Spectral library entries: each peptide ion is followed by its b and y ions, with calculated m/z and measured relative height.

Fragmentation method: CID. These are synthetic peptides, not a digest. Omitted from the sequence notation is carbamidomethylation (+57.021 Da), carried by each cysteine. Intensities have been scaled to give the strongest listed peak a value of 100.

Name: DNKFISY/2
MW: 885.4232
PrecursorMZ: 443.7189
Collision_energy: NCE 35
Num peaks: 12
182.081 60 y1
230.077 11 b2
269.113 100 y2
353.182 3 b6^2
358.172 7 b3
382.197 7 y3
386.205 3 y6^2
505.241 7 b4
529.266 13 y4
618.325 85 b5
657.361 33 y5
705.357 62 b6

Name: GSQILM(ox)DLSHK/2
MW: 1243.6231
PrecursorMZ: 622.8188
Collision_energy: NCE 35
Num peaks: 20
273.119 19 b3
284.172 7 y2
371.204 23 y3
386.203 18 b4
430.221 3 y7^2
484.288 21 y4
486.763 7 y8^2
499.287 12 b5
550.792 18 y9^2
594.308 8 y10^2
599.315 32 y5
646.323 4 b6
746.350 61 y6
761.350 8 b7
859.434 100 y7
874.434 11 b8
961.466 4 b9
972.518 38 y8
1098.525 9 b10
1100.577 2 y9

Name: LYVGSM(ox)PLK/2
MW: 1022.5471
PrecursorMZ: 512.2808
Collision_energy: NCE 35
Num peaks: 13
277.155 51 b2
357.250 5 y3
374.207 6 y7^2
376.223 15 b3
433.245 8 b4
455.739 4 y8^2
504.285 8 y4
591.317 6 y5
648.339 42 y6
667.312 3 b6
747.407 100 y7
877.449 7 b8
910.470 3 y8

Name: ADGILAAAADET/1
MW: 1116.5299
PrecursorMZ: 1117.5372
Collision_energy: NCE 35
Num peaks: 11
470.261 2 b5
541.298 8 b6
577.246 6 y6
612.335 20 b7
648.284 8 y7
683.372 37 b8
754.409 31 b9
761.368 6 y8
869.436 34 b10
931.473 3 y10
998.479 100 b11

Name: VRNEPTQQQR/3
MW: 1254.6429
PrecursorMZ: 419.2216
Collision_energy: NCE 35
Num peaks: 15
175.119 1 y1
280.151 2 y4^2
298.661 2 b5^2
303.178 2 y2
349.185 8 b6^2
370.220 2 b3
379.201 2 y6^2
413.214 100 b7^2
431.236 7 y3
477.244 3 b8^2
499.262 2 b4
500.744 1 y8^2
541.273 2 b9^2
559.295 7 y4
697.363 1 b6

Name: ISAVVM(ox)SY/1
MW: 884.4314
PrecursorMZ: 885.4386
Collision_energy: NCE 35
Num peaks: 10
269.113 1 y2
371.229 14 b4
416.149 77 y3
470.297 45 b5
515.217 100 y4
614.285 26 y5
617.333 96 b6
685.323 48 y6
704.365 86 b7
772.355 9 y7

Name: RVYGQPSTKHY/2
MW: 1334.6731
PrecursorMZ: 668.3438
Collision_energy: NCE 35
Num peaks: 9
256.177 2 b2
319.140 42 y2
476.262 6 b4
577.807 8 b10^2
604.320 23 b5
732.367 19 y6
889.453 17 b8
1017.548 100 b9
1179.579 4 y10

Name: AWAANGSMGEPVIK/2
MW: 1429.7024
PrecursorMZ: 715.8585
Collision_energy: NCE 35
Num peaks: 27
258.124 18 b2
260.197 6 y2
329.161 19 b3
359.265 1 y3
400.198 12 b4
456.318 100 y4
514.241 11 b5
516.263 2 y10^2
551.782 3 y11^2
571.262 5 b6
585.361 14 y5
587.300 23 y12^2
642.382 61 y6
658.294 7 b7
680.340 9 y13^2
773.423 33 y7
789.335 10 b8
846.356 3 b9
860.455 24 y8
917.476 48 y9
975.399 47 b10
1031.519 50 y10
1072.452 1 b11
1102.556 36 y11
1171.520 10 b12
1173.593 38 y12
1284.604 21 b13

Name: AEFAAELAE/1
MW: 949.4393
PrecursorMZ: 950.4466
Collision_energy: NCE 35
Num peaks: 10
419.193 2 b4
461.224 1 y4
490.230 3 b5
532.261 4 y5
603.298 7 y6
619.272 15 b6
732.356 61 b7
750.367 4 y7
803.393 100 b8
879.409 2 y8

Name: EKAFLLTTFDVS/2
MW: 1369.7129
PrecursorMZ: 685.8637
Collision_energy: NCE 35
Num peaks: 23
205.118 4 y2
258.145 6 b2
320.145 3 y3
329.182 6 b3
467.214 14 y4
476.250 11 b4
526.295 5 b9^2
568.261 40 y5
583.808 18 b10^2
589.334 25 b5
621.342 7 y11^2
633.342 100 b11^2
669.309 63 y6
702.419 67 b6
782.393 35 y7
803.466 33 b7
895.477 18 y8
904.514 14 b8
1042.546 5 y9
1051.582 18 b9
1113.583 6 y10
1166.609 33 b10
1265.678 3 b11

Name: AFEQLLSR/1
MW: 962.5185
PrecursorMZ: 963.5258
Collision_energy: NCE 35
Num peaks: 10
348.155 5 b3
375.235 4 y3
476.214 10 b4
488.319 6 y4
589.298 30 b5
616.378 100 y5
702.382 14 b6
745.420 6 y6
789.414 4 b7
892.489 3 y7

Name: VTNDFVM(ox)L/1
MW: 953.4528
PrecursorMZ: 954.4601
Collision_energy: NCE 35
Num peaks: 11
279.137 5 y2
315.166 2 b3
378.206 18 y3
430.193 12 b4
525.274 11 y4
577.262 37 b5
640.301 10 y5
676.330 100 b6
754.344 18 y6
823.365 63 b7
855.392 7 y7